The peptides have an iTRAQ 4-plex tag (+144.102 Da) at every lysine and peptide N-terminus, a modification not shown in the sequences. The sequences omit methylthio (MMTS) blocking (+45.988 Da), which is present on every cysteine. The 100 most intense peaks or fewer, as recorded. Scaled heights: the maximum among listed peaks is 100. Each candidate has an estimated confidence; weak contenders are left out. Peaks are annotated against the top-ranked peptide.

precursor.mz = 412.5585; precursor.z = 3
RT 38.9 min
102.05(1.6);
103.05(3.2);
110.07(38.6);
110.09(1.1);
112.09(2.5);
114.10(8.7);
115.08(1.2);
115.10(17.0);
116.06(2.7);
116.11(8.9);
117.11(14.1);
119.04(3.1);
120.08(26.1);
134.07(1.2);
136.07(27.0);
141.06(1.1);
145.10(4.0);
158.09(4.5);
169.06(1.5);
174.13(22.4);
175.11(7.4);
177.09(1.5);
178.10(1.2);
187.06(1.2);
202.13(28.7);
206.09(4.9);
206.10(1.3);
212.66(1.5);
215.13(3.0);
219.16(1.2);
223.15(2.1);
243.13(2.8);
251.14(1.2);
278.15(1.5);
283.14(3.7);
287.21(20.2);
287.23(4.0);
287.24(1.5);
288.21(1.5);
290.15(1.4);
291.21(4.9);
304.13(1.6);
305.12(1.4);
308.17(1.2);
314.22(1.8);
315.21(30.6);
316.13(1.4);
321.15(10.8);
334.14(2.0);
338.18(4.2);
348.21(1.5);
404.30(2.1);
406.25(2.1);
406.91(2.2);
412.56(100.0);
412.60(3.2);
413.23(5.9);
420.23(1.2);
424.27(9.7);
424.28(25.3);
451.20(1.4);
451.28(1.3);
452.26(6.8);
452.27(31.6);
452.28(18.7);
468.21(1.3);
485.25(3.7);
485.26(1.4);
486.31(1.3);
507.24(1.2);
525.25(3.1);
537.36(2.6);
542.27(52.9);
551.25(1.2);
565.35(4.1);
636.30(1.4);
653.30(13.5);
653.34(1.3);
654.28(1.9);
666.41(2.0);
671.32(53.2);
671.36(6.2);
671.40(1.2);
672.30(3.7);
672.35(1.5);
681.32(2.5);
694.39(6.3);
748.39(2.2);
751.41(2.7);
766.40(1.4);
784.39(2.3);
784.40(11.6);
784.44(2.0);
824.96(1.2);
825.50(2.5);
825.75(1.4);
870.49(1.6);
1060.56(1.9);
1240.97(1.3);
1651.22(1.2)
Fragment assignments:
338.18 → y2
485.25 → y3
243.13 → y3(2+)
542.27 → y4
671.32 → y5
784.40 → y6
202.13 → b1
315.21 → b2
452.27 → b3
565.35 → b4
694.39 → b5
751.41 → b6
158.09 → y1-NH3
321.15 → y2-NH3
468.21 → y3-NH3
525.25 → y4-NH3
653.30 → y5-H2O
654.28 → y5-NH3
766.40 → y6-H2O
287.21 → a2
424.28 → a3
537.36 → a4
412.56 → parent(3+)
316.13 → internal EGF-H2O
334.14 → internal EGF
112.09 → immonium R-NH3
114.10 → reporter
115.10 → reporter
116.11 → reporter
117.11 → reporter
Peptide candidates:
1. GIHLEGFYR (confidence 0.99)
Modifications: only the fixed ones
Formula: C55[13C]3H86N15[15N]O14
Monoisotopic mass: 1234.6580 Da
Mass error: -3.5 ppm
Matched intensity: 62%
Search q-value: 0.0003
Precursor neutral mass: 1234.654 Da
Stretches of unproven order: Y8-R9

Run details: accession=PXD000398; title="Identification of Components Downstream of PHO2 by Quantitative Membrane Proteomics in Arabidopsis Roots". This one is from Arabidopsis thaliana. Root membrane proteins were digested with trypsin, labelled with iTRAQ 4-plex and fractionated by SCX. LC-MS/MS ran on a Waters Q-TOF Premier (replicate 1) or an AB SCIEX TripleTOF 5600 (replicates 2 and 3). Sample details: material: root; fraction: SCX fraction 48. Peptides were generated by digestion with trypsin. MS used: TripleTOF 5600.